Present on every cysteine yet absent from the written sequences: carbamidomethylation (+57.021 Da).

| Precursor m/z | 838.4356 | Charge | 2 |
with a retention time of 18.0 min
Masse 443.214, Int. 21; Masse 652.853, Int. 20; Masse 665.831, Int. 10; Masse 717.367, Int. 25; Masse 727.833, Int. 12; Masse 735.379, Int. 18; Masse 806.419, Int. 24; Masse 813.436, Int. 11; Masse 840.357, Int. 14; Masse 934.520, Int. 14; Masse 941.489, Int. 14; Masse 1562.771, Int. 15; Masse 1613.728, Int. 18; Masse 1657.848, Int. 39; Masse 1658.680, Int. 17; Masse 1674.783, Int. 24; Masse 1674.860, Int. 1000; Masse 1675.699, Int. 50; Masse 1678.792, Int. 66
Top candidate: IEEALGEKAPYN[Deamidated]GRK (fair, 80%)
Observed mass: 1674.857 Da
Peak annotations: 717.37 y13++; 806.42 y7; 443.21 b4; 652.85 y12++; 735.38 y6; 1562.77 y14; 934.52 y8; 941.49 b9

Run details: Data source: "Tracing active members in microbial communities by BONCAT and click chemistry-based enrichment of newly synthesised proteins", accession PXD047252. Organisms in this study: Saccharomyces cerevisiae and Escherichia coli str. K-12 substr. W3110. Proteins were cut into peptides with trypsin. Recorded on Bruker Daltonics timsTOF series.